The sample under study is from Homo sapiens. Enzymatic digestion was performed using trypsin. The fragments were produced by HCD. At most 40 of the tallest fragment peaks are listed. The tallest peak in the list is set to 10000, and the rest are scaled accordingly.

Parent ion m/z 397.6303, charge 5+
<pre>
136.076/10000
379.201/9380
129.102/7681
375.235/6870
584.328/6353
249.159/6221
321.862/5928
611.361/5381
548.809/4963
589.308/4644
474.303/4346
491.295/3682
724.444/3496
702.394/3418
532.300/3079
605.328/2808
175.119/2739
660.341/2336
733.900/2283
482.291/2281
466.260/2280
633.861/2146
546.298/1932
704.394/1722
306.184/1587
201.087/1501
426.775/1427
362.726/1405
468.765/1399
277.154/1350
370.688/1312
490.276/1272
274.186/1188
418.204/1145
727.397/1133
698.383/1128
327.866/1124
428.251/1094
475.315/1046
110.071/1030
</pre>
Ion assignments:
| m/z | ion |
|---|---|
| 110.071 | immonium H |
| 136.076 | immonium Y |
| 175.119 | y1 |
| 201.087 | internal AE |
| 249.159 | a2 |
| 274.186 | y2 |
| 277.154 | b2 |
| 306.184 | y5^2 |
| 327.866 | y8^3 |
| 362.726 | y6^2 |
| 375.235 | y3 |
| 426.775 | y7^2 |
| 428.251 | internal KAEV |
| 474.303 | y4 |
| 482.291 | y8-H2O^2 |
| 491.295 | y8^2 |
| 532.300 | y14^3 |
| 548.809 | y9^2 |
| 584.328 | y10^2 |
| 611.361 | y5 |
| 633.861 | y11^2 |
| 698.383 | y12^2 |
| 724.444 | y6 |
| 733.900 | y13^2 |
Top hit: IYLKAEVADEKLHVTVR
Confidence: confident, 99%
Molecular formula: C90H150N24O26
Intensity explained: 61%
Protein match: Protein kinase C alpha type (PRKCA, P17252)
Organism: Homo sapiens
Order not fixed by the main ion series: I1-Y2